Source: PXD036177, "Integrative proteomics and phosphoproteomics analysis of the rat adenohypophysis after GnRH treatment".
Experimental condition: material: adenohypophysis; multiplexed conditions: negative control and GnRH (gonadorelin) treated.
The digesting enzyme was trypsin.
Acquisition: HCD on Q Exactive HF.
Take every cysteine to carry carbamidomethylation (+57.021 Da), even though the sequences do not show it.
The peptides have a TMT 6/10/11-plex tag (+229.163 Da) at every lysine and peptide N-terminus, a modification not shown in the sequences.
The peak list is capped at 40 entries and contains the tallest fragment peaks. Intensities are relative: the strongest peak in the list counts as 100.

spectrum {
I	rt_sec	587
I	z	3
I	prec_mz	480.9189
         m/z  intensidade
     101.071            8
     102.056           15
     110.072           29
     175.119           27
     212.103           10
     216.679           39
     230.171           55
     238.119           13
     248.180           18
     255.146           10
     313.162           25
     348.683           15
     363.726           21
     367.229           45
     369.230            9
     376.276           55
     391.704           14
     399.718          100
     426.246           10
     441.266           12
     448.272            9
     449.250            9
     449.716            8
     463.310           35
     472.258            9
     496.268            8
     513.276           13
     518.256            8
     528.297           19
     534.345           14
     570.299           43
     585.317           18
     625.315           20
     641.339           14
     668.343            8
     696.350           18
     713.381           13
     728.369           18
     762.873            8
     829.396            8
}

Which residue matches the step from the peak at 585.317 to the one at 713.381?
Gap of 128.064 observed, consistent with residue mass 128.059 for glutamine (Q).

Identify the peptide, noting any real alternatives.
* GPGSGQSAGSGPPR	99%

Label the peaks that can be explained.
175.119: y1+
369.230: y3+
426.246: y4+
513.276: y5+
570.299: y6+
641.339: y7+
728.369: y8+
441.266: b3+
528.297: b4+
585.317: b5+
713.381: b6+
255.146: y2-NH3+
696.350: b6-NH3+
101.071: Q immonium
230.171: intact tag

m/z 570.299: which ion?
m/z 570.299, ion y6+, the last 6 residues (GSGPPR), charge 1+.

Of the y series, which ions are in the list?
y1, y3, y4, y5, y6, y7 and y8.

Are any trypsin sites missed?
Missed cleavages: none.